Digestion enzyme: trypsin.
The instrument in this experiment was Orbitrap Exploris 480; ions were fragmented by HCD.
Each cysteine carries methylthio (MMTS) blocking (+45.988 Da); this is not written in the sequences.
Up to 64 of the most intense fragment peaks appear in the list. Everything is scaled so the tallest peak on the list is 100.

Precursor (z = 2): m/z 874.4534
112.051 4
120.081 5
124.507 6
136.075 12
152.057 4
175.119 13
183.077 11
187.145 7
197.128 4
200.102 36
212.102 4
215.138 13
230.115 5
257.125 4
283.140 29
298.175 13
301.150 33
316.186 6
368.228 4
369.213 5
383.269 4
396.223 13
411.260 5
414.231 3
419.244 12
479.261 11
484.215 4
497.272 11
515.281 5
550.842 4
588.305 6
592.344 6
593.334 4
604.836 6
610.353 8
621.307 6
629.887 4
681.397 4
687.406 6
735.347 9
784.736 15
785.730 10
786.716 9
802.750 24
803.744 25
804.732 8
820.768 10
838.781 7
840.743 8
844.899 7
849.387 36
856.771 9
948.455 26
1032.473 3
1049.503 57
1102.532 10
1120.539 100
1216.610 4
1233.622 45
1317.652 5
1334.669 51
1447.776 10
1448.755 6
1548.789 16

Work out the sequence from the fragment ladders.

A precursor at m/z 874.4534 with charge 2+ means a neutral mass of 1746.892 Da.

In the y series, reading runs from the C-terminus and begins at water plus a proton (19.018):
y1 175.119: +156.101 = R
y3 419.244: +244.125 = possibly F + P, or L/I + M
y5 621.307: +202.063 = possibly A + M, or D + S
y6 735.347: +114.040 = N
y7 849.387: +114.040 = N
y8 948.455: +99.068 = V
y9 1049.503: +101.048 = T
y10 1120.539: +71.036 = A
y11 1233.622: +113.083 = L/I
y12 1334.669: +101.047 = T
y14 1548.789: +214.120 = possibly L/I + T
Remainder from the last y ion to MH+: 199.11 = possibly A + Q

Series: b; read from: N-terminus; start: a proton (1.007):
b2 200.102: +199.095 = possibly A + Q
b3 301.150: +101.048 = T
b4 414.231: +113.081 = L/I
b5 515.281: +101.050 = T

Combined: {199.095}TLTLATVNN{202.063}{244.125}R. These steps give only the mass of each gap. Read L as L or I.

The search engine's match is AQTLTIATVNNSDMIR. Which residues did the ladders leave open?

Gap 199.095 -> AQ (199.096)
Gap 202.063 -> SD (202.059)
Gap 244.125 -> MI (244.125)
Peptide mass: 1746.893 Da (calculated).

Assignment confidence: 99%
What each peak is:
y1	175.119
b2-NH3	183.077
int(TL-CO)	187.145
int(TL-H2O)	197.128
b2	200.102
int(QT-H2O)	212.102
int(TL)	215.138
int(QT)	230.115
b3-H2O	283.140
int(TLT-H2O)	298.175
b3	301.150
int(TLT)	316.186
b4-H2O	396.223
b4	414.231
y3	419.244
b5-H2O	497.272
b5	515.281
b6-H2O	610.353
y5	621.307
b7-H2O	681.397
y6	735.347
y7	849.387
y8	948.455
y9-NH3	1032.473
y9	1049.503
y10-H2O	1102.532
y10	1120.539
y11	1233.622
y12-NH3	1317.652
y12	1334.669
y14	1548.789